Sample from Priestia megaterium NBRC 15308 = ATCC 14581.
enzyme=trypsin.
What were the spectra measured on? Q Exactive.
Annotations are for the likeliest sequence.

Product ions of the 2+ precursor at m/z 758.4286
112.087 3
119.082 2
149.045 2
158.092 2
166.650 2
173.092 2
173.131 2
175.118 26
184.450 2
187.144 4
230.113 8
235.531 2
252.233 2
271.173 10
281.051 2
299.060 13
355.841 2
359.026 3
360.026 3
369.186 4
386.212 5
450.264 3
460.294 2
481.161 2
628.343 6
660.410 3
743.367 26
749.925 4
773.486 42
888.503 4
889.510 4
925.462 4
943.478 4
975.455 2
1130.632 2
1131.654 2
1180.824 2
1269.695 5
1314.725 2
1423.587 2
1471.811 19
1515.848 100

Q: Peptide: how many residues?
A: Its length is 13 residues.

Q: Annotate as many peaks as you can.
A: 175.118 [y1 +R], 460.294 [y4 +ATI], 660.410 [y6 +SI], 773.486 [y7 +L], 888.503 [y8 +D], 1130.632 [y10 +IE], 230.113 [b2 +TQ], 386.212 [b3 +R], 628.343 [b5 +IE], 743.367 [b6 +D], 943.478 [b8 +LS], 158.092 [y1-NH3], 271.173 [y2-NH3], 1269.695 [y11-NH3], 369.186 [b3-NH3], 925.462 [b8-H2O], 749.925 [p-NH3(2+)], 1515.848 [p], 173.092 [int(AT)], 112.087 [immonium R-NH3], 889.510 [y8 iso1]

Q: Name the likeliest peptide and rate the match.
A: TQRIEDLSIATIR (99%)

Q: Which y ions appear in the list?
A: y1, y4, y6, y7, y8 and y10.